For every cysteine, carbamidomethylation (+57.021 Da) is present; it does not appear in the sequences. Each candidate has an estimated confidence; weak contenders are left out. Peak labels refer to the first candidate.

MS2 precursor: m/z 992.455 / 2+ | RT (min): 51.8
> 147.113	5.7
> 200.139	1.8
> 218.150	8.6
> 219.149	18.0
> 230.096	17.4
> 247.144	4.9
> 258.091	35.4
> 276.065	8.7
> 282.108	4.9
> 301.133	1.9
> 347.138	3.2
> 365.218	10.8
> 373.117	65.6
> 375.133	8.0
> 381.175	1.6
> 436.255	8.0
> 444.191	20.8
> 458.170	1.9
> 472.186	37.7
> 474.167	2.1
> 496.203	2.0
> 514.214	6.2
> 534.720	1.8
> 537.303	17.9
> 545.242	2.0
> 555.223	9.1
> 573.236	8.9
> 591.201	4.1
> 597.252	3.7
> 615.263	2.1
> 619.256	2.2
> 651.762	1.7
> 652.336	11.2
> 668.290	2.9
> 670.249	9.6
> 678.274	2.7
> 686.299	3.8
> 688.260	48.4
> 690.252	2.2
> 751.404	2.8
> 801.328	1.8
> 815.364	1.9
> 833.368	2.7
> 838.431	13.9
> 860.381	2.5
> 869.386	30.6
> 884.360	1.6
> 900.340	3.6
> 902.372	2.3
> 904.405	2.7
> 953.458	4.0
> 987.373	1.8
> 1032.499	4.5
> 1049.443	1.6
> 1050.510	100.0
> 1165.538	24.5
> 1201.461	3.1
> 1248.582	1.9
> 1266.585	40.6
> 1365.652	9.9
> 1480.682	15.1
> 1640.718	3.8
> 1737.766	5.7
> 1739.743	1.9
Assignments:
ion	m/z
y1	147.113
y2-H2O	200.139
y2	218.150
a2	219.149
int PC-CO	230.096
b2	247.144
int PC	258.091
int CD	276.065
y3	365.218
int PCD	373.117
int CDV	375.133
y4	436.255
int VPCD	472.186
int PDSVD	514.214
y5	537.303
int PCDVT	573.236
int PDSVDT	615.263
b5	619.256
y6	652.336
int PCDVTD	688.260
y7	751.404
y8	838.431
y16-H2O(2+)	860.381
y16(2+)	869.386
y9	953.458
y10-H2O	1032.499
y10	1050.510
y11	1165.538
y12-H2O	1248.582
y12	1266.585
y13	1365.652
y14	1480.682
y15	1640.718
y16	1737.766
Putative peptide: FVPCDVTDPDSVDTAFAK
Assignment confidence: 0.99
Other possibilities: n/a
Modified residues: only the fixed ones
Formula: C87H130N20O31S
Share of listed intensity explained: 85%
Backbone bonds with an ion: 16 of 17
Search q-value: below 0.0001
Stretches of unproven order: F1-V2

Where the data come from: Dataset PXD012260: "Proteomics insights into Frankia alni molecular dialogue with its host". The sample comes from Frankia alni ACN14a. Peptides were produced with trypsin as the protease. Instrument | Q Exactive.